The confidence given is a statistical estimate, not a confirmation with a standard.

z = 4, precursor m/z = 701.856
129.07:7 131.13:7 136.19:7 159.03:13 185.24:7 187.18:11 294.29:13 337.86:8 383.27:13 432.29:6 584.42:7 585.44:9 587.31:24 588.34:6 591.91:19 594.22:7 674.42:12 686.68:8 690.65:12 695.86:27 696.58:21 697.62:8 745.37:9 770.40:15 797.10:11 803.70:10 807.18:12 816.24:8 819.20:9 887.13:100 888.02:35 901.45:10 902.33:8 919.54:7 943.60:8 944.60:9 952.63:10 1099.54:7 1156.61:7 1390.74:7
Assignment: SASATALSVMIPAVDPHGGSPLASPMSPR
Conf.: 0.90
Close rivals: none in contention
Elemental formula: C120H198N34O39S2; Calculated mass: 2803.3997 Da; Backbone bonds with an ion: 9 of 28; Species: Mus musculus; Precursor neutral mass: 2803.395 Da; Order taken from the database: S1-A2, S3-M10, P12-D15, P16-H17, G19-L22, P25-R29
Identified fragments:
- y18++, 887.13
- y14++, 695.86
- y5, 587.31
- y18+++, 591.91
- b9-H2O, 770.40
- b2, 159.03
- y5++, 294.29
- y6, 674.42
- b10-H2O, 901.45
- y7, 745.37
- y6++, 337.86
- y19++, 943.60
- a2, 131.13
- y12, 1156.61
- b10, 919.54
- y14, 1390.74
- y11, 1099.54
- b7-H2O, 584.42
- y5 M+1, 588.34

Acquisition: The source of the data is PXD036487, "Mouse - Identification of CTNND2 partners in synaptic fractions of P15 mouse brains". The sample was obtained from Mus musculus. The sample: strain: Swiss; material: brain synaptic membrane fraction; time: postnatal day 15. Proteins were cut into peptides with trypsin. Acquired on Orbitrap Fusion with HCD. Low-resolution MS/MS; allow 0.5 m/z on fragment masses.